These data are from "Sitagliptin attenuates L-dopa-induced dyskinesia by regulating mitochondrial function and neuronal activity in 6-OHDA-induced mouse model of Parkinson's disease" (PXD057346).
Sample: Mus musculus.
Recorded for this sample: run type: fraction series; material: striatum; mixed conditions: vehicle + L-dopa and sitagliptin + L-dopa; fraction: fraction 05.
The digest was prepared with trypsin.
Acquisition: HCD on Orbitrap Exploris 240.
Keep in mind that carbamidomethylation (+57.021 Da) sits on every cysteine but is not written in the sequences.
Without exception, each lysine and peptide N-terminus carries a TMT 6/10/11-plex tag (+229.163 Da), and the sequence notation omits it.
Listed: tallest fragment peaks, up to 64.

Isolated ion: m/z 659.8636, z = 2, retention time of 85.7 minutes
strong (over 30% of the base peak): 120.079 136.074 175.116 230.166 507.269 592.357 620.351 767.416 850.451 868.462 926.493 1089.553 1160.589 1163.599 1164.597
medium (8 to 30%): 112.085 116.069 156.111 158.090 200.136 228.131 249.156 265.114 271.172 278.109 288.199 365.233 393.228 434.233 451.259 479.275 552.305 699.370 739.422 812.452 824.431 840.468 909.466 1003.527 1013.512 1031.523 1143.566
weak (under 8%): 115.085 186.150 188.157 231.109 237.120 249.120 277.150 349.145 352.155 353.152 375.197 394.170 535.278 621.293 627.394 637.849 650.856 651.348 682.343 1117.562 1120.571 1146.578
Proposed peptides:
* YNIFTYLR [high, 99%]
Modified residues: only the fixed ones; Formula: C61[13C]4H96N13[15N]O15; Mass error: -11.9 ppm; Explained intensity: 75%; Backbone bonds with an ion: 7 of 7
Explained peaks: 175.116 = y1, 288.199 = y2, 451.259 = y3, 552.305 = y4, 699.370 = y5, 812.452 = y6, 926.493 = y7, 393.228 = b1, 507.269 = b2, 620.351 = b3, 767.416 = b4, 868.462 = b5, 1031.523 = b6, 158.090 = y1-NH3, 271.172 = y2-NH3, 434.233 = y3-NH3, 535.278 = y4-NH3, 682.343 = y5-NH3, 909.466 = y7-NH3, 850.451 = b5-H2O, 1013.512 = b6-H2O, 365.233 = a1, 479.275 = a2, 592.357 = a3, 739.422 = a4, 840.468 = a5, 1003.527 = a6, 650.856 = prec-H2O²⁺, 651.348 = prec-NH3²⁺, 200.136 = int(NI-CO), 228.131 = int(NI), 231.109 = int(FT-H2O), 237.120 = int(TY-CO), 249.120 = int(FT), 249.156 = int(YL-CO), 265.114 = int(TY), 277.150 = int(YL), 375.197 = int(NIF), 112.085 = imm R-NH3, 120.079 = imm F, 136.074 = imm Y, 230.166 = whole tag